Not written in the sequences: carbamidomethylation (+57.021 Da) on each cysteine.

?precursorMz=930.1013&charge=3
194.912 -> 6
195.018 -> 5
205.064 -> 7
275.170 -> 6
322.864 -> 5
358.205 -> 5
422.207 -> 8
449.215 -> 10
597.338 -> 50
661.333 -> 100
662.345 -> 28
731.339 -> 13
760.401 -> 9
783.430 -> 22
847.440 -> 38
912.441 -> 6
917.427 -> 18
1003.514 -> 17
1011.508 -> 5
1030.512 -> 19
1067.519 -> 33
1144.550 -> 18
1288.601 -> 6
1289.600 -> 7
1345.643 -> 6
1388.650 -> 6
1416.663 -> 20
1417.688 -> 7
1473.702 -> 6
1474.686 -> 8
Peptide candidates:
#1 YERPNAWLNSGGAGTM(ox)GYSVPAAM(ox)GAK [99%]
Calculated mass: 2787.2745 Da
Error: +2.7 ppm
Observed mass: 2787.282 Da
Fragment assignments:
194.912 -> 6 = unknown
195.018 -> 5 = unknown
205.064 -> 7 = M(ox)G internal
275.170 -> 6 = y3
322.864 -> 5 = unknown
358.205 -> 5 = unknown
422.207 -> 8 = y4
449.215 -> 10 = b3
597.338 -> 50 = y7-CH4SO
661.333 -> 100 = y7
662.345 -> 28 = unknown
731.339 -> 13 = b6
760.401 -> 9 = y8
783.430 -> 22 = unknown
847.440 -> 38 = y9
912.441 -> 6 = unknown
917.427 -> 18 = b7
1003.514 -> 17 = unknown
1011.508 -> 5 = unknown
1030.512 -> 19 = b8
1067.519 -> 33 = y11
1144.550 -> 18 = b9
1288.601 -> 6 = b11
1289.600 -> 7 = b11 isotope
1345.643 -> 6 = b12
1388.650 -> 6 = unknown
1416.663 -> 20 = b13
1417.688 -> 7 = unknown
1473.702 -> 6 = b14
1474.686 -> 8 = unknown

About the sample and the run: The sample was obtained from Microbacterium sp. Cleavage enzyme: trypsin. The mass spectrometer was Q Exactive HF.